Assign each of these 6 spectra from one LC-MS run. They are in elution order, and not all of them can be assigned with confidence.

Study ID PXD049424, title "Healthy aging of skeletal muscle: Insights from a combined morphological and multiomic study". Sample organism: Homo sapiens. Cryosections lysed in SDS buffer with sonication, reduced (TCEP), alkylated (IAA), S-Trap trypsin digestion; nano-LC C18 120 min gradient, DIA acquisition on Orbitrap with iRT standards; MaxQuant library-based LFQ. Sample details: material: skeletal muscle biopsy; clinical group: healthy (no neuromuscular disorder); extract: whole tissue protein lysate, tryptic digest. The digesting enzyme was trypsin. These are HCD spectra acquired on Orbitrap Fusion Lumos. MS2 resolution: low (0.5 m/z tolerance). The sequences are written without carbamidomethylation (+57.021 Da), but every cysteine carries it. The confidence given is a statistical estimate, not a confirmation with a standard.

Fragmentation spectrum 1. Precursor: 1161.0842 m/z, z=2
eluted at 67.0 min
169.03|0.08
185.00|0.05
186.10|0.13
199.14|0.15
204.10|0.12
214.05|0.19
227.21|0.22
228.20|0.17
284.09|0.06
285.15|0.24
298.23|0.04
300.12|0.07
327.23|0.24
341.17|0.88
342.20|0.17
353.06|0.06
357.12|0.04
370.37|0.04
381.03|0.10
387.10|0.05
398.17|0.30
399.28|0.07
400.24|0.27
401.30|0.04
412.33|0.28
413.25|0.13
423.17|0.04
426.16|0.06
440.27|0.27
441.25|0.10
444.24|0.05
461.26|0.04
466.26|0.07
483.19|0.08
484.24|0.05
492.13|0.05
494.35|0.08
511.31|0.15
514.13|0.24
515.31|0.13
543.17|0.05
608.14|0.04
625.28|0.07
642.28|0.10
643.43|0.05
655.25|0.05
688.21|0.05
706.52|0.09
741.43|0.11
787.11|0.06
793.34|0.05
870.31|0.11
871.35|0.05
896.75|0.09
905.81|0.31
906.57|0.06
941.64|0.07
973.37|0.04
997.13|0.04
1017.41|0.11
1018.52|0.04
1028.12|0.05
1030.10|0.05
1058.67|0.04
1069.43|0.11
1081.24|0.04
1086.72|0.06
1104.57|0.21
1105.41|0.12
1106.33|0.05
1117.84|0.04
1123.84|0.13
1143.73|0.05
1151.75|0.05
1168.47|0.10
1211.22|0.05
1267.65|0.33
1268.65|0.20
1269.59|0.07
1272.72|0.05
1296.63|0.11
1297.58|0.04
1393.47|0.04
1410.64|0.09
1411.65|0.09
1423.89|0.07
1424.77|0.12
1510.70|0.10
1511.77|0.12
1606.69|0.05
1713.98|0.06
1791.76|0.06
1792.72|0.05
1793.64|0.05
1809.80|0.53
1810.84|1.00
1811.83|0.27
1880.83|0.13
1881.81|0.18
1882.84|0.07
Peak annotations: [(204.10, "y2 +GK"), (400.24, "y4 +PV"), (514.13, "y5 +N"), (1018.52, "y9"), (1424.77, "y13"), (1511.77, "y14 +S"), (1810.84, "y17 +PSD"), (905.81, "y17²⁺"), (1881.81, "y18 +A"), (941.64, "y18²⁺"), (1104.57, "y21²⁺ +INV"), (227.21, "b2 +II"), (341.17, "b3 +N"), (440.27, "b4 +V"), (511.31, "b5 +A"), (186.10, "y2-H2O"), (285.15, "y3-H2O"), (625.28, "y6-H2O"), (423.17, "b4-NH3"), (494.35, "b5-NH3"), (793.34, "b8-NH3"), (199.14, "a2"), (412.33, "a4"), (401.30, "y4 13C"), (441.25, "b4 13C"), (1811.83, "y17 13C"), (1882.84, "y18 13C")]
Proposed peptides:
  IINVAPSDSGVYSFEVQ[Deamidated]NPVGK, doubtful
  IINVAPSDSGVYSFEVQN[Deamidated]PVGK, doubtful
The site of the modification is ambiguous.
Precursor neutral mass: 2320.154 Da

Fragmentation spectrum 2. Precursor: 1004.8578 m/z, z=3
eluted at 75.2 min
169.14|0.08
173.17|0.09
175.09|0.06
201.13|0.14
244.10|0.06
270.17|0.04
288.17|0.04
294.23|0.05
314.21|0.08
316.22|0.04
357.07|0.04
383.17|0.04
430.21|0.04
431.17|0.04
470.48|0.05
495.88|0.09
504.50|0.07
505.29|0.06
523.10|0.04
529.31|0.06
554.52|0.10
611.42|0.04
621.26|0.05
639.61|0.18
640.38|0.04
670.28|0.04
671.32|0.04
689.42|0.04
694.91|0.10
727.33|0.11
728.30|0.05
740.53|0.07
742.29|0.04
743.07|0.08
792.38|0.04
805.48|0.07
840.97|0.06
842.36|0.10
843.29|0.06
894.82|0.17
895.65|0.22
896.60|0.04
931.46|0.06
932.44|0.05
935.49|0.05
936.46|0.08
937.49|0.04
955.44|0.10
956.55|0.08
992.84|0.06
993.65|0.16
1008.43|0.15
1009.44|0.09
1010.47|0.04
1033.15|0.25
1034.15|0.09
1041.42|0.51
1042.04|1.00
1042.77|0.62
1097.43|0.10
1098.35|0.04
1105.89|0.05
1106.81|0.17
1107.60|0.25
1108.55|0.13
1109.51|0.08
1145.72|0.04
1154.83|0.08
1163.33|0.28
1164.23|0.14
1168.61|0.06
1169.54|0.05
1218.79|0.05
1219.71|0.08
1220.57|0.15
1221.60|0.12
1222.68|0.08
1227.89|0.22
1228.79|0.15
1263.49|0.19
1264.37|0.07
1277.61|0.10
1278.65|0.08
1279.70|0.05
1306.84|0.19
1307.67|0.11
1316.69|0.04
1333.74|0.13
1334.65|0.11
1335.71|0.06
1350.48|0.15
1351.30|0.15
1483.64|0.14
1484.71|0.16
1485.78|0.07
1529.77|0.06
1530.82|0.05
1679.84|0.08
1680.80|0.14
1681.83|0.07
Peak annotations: [(175.09, "y1 +R"), (742.29, "y6"), (936.46, "y8 +PP"), (740.53, "y12²⁺"), (1042.04, "y18²⁺"), (694.91, "y18³⁺"), (1163.33, "y20²⁺ +NE"), (1227.89, "y21²⁺ +E"), (1263.49, "y22²⁺ +A"), (1306.84, "y23²⁺ +S"), (1350.48, "y24²⁺ +S"), (201.13, "b2 +SL"), (314.21, "b3 +L"), (931.46, "b9"), (383.17, "b4-H2O"), (670.28, "b7-H2O"), (1107.60, "b11-H2O"), (173.17, "a2"), (937.49, "y8 13C")]
Proposed peptides:
  SLLSSAENEPPVPLVSNWRPPQPINN[Deamidated]R, tentative
  SLLSSAENEPPVPLVSNWRPPQ[Deamidated]PINNR, doubtful
  SLLSSAENEPPVPLVSN[Deamidated]WRPPQPINNR, doubtful
  SLLSSAENEPPVPLVSNWRPPQPIN[Deamidated]NR, doubtful
The site of the modification is ambiguous.
Precursor neutral mass: 3011.552 Da

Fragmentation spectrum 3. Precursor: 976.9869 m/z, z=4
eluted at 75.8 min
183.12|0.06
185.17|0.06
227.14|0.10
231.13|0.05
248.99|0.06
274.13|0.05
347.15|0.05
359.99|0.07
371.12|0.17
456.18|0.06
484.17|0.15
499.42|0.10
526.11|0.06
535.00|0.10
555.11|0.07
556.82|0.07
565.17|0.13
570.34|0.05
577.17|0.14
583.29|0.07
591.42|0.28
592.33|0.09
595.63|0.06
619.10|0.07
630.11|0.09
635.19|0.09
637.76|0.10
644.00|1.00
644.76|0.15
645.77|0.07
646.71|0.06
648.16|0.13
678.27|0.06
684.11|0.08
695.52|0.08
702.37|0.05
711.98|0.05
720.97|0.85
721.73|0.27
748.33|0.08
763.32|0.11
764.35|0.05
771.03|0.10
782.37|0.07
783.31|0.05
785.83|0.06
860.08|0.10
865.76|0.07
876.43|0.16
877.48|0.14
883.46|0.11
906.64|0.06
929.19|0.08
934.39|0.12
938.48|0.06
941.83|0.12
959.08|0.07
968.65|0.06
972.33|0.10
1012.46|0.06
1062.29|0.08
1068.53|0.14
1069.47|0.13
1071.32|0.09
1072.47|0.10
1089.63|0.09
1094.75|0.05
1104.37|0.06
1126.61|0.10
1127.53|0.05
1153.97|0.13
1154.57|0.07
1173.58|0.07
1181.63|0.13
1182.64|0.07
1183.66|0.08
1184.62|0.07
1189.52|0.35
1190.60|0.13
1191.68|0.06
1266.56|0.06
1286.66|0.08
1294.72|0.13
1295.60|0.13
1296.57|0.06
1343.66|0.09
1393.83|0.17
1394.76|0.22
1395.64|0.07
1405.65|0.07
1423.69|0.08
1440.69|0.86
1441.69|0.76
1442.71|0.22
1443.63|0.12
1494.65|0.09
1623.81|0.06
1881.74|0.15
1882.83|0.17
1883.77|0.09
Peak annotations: [(347.15, "y3 +ATR"), (577.17, "y5 +TE"), (763.32, "y7 +SV"), (876.43, "y8 +L"), (1189.52, "y11 +PTD"), (1286.66, "y12 +P"), (644.00, "y12²⁺"), (1343.66, "y13 +G"), (1440.69, "y14 +P"), (720.97, "y14²⁺"), (1012.46, "y20²⁺"), (782.37, "b7"), (883.46, "b8 +T"), (648.16, "b12²⁺"), (1394.76, "b13 +V"), (748.33, "b14²⁺ +T"), (941.83, "b17²⁺ +EEE"), (1183.66, "b22²⁺"), (1423.69, "y14-NH3"), (227.14, "b2-NH3"), (1089.63, "b20-H2O²⁺"), (1154.57, "a11"), (1190.60, "y11 13C"), (1395.64, "b13 13C"), (1441.69, "y14 13C")]
Proposed peptides:
  SRPSAPWTGQ[Deamidated]IIVTEEEPSEGIVPGPPTDLSVTEATR, tentative
  SRPSAPWTGQIIVTEEEPSEGIVPGPPTDLSVTEATR via the M+1 peak, doubtful
A deamidated peptide is hard to tell from a heavier isotope of the unmodified one.
Precursor neutral mass: 3903.918 Da

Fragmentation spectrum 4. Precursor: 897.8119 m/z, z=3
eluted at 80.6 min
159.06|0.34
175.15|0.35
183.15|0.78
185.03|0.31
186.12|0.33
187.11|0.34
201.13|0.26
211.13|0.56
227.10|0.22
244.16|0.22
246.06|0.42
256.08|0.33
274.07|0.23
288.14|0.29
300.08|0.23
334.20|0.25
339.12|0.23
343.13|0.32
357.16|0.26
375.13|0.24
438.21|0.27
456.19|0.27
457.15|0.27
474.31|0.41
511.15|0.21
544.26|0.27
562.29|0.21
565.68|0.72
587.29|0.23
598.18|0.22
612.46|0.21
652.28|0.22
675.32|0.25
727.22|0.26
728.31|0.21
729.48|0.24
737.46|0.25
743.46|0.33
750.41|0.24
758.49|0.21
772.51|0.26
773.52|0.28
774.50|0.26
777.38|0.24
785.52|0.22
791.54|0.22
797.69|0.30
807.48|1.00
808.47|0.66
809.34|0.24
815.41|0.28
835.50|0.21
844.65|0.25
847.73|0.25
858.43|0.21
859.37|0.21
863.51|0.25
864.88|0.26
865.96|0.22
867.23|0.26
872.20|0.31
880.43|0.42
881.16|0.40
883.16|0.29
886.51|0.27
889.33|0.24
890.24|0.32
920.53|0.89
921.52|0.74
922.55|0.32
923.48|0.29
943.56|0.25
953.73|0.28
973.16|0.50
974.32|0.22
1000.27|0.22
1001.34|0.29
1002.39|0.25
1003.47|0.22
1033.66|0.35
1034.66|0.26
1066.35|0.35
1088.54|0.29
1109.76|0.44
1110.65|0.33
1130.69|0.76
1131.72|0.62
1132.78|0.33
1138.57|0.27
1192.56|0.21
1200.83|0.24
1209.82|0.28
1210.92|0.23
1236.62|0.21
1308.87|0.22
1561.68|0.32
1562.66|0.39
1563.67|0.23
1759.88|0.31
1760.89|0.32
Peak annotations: -
Proposed peptides: unknown
Precursor neutral mass: 2690.414 Da

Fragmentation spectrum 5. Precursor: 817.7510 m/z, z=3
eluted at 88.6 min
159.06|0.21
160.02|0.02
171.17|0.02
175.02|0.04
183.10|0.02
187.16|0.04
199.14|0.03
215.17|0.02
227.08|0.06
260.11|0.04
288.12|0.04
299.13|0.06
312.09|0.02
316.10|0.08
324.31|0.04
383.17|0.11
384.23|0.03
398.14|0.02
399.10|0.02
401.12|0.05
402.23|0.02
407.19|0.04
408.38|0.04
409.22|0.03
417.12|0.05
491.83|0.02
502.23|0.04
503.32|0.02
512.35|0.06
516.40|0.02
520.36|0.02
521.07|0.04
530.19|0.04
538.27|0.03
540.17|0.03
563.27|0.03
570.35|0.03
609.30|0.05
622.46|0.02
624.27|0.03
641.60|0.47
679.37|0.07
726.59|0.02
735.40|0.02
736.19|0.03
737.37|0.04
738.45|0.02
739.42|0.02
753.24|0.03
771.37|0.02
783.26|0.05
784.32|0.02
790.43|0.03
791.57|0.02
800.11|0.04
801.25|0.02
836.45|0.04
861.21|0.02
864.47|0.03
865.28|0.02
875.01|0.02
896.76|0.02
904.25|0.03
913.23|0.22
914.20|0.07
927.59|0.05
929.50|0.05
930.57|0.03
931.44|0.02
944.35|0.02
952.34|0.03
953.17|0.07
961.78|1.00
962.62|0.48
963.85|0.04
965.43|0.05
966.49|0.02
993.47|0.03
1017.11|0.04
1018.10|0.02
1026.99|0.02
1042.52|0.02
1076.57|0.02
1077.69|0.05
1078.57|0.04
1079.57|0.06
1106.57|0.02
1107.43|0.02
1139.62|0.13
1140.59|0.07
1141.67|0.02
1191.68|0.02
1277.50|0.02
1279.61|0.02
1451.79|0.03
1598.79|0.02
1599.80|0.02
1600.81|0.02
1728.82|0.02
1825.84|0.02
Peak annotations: [(175.02, "y1 +R"), (417.12, "y3 +LE"), (516.40, "y4 +V"), (679.37, "y5 +Y"), (929.50, "y7 +LH"), (1139.62, "y9 +PI"), (570.35, "y9²⁺"), (1451.79, "y13"), (726.59, "y13²⁺"), (1598.79, "y14 +F"), (800.11, "y14²⁺"), (864.47, "y15²⁺ +E"), (913.23, "y16²⁺ +P"), (961.78, "y17²⁺ +P"), (641.60, "y17³⁺"), (215.17, "b2 +LT"), (401.12, "b3 +W"), (530.19, "b4 +E"), (383.17, "b3-H2O"), (609.30, "b5-H2O"), (187.16, "a2"), (502.23, "a4"), (159.06, "imm(W)"), (384.23, "b3-H2O 13C"), (402.23, "b3 13C"), (930.57, "y7 13C"), (1140.59, "y9 13C"), (1599.80, "y14 13C")]
Proposed peptides:
  LTWEPPEFD[Dehydrated]GGTPILHYVLER, tentative
  LTWEPPEFDGGT[Dehydrated]PILHYVLER, doubtful
The site of the modification is ambiguous.
Precursor neutral mass: 2450.231 Da

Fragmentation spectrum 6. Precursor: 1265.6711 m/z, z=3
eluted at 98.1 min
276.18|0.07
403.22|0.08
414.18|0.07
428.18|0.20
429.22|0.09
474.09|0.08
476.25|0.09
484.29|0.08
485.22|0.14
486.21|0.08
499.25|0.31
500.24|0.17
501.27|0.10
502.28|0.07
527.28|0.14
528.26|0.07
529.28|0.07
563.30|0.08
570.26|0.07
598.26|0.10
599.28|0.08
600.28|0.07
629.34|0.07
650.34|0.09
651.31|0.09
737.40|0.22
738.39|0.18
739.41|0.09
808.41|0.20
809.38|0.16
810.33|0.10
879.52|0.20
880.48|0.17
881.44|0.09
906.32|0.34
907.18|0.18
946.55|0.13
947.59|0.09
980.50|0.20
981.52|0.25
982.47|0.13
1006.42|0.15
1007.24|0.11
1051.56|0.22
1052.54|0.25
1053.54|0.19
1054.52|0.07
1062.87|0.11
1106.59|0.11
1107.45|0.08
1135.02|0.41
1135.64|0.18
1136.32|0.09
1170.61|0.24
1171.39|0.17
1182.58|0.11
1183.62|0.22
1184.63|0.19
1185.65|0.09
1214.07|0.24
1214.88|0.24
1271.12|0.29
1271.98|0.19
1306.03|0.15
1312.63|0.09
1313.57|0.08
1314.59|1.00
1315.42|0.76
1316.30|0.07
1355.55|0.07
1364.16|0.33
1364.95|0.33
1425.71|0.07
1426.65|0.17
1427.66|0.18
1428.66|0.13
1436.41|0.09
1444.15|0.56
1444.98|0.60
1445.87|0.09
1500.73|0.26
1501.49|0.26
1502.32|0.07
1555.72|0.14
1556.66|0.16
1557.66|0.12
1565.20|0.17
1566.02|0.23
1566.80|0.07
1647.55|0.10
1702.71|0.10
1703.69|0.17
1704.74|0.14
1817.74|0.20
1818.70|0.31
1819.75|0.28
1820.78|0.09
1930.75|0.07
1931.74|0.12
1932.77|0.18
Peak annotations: [(946.55, "y9"), (906.32, "y17²⁺"), (1006.42, "y19²⁺ +TV"), (1062.87, "y20²⁺ +I"), (1106.59, "y21²⁺ +S"), (1135.02, "y22²⁺ +G"), (1170.61, "y23²⁺ +A"), (1214.07, "y24²⁺ +S"), (1271.12, "y25²⁺ +N[Deamidated]"), (1314.59, "y26²⁺ +S"), (1364.16, "y27²⁺ +V"), (1444.15, "y28²⁺ +C"), (1500.73, "y29²⁺ +L"), (1355.55, "y27-H2O²⁺"), (484.29, "b5-H2O"), (947.59, "y9 13C")]
Proposed peptides:
  EDVGTYELCVSN[Deamidated]SAGSITVPITIIVLDRPGPPGPIR via the M+1 peak, tentative
  EDVGTYELCVSNSAGSITVPITIIVLDRPGPPGPIR via the M+2 peak, doubtful
A deamidated peptide is hard to tell from a heavier isotope of the unmodified one.
Precursor neutral mass: 3793.991 Da (M+1 peak)